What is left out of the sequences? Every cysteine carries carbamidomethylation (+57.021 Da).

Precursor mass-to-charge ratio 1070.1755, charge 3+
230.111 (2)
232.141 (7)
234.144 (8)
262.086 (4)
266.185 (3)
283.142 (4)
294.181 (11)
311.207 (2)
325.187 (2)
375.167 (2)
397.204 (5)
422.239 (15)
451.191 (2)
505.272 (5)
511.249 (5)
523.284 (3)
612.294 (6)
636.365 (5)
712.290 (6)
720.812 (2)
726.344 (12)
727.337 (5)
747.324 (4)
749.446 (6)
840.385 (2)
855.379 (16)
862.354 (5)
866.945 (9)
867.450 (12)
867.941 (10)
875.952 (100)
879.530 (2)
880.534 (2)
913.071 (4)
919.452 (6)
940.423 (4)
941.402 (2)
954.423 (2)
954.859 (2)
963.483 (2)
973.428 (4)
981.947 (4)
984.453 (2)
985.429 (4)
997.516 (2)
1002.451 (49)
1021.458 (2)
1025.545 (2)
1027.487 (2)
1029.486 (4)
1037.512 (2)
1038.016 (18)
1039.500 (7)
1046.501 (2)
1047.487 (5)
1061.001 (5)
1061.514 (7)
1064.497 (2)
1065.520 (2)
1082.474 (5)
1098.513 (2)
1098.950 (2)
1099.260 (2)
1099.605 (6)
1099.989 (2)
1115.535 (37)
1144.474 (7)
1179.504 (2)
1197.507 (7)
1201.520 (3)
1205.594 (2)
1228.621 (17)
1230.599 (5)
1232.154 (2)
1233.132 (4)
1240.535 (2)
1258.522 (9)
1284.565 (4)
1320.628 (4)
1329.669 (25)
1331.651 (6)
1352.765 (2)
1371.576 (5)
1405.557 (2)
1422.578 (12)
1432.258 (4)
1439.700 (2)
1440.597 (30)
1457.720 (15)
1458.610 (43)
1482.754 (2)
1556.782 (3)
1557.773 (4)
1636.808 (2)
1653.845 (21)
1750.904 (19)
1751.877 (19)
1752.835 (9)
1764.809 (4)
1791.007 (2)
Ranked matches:
* EAGGPGQDKGGQDSSSPPVQTLIFENTNYSK (0.99)
Modified residues: none; Molecular formula: C136H210N38O52; Theoretical neutral mass: 3207.4956 Da; Error: +2.8 ppm; Intensity explained: 68%; Bonds covered: 20 of 30; Residues whose order the peaks leave open: E1-D8, S30-K31
Fragment assignments: a3 at 230.111; y2 at 234.144; internal PGQ at 283.142; internal PPV at 294.181; internal PVQ at 325.187; y3 at 397.204; internal PPVQ at 422.239; b6-H2O at 451.191; y4 at 511.249; internal PPVQT at 523.284; y5 at 612.294; b8 at 712.290; b16-H2O++ at 720.812; y6 at 726.344; b9 at 840.385; y7 at 855.379; y15-H2O++ at 866.945; y15-NH3++ at 867.450; y15++ at 875.952; b20++ at 940.423; b11 at 954.423; b21-H2O++ at 981.947; y8-H2O at 984.453; y8-NH3 at 985.429; y8 at 1002.451; b22++ at 1047.487; p-NH3+++ at 1064.497; b12 at 1082.474; y9-NH3 at 1098.513; y9 at 1115.535; b13-H2O at 1179.504; b13 at 1197.507; y10 at 1228.621; y11 at 1329.669; b15 at 1371.576; y12-H2O at 1439.700; b16-H2O at 1440.597; y12 at 1457.720; b16 at 1458.610; y13 at 1556.782; y13 isotope at 1557.773; y14-NH3 at 1636.808; y14 at 1653.845; y15 at 1750.904

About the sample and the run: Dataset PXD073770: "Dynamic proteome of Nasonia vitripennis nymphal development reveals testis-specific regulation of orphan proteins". The material is from Nasonia vitripennis. Cleavage enzyme: trypsin. What were the spectra measured on? Q Exactive HF.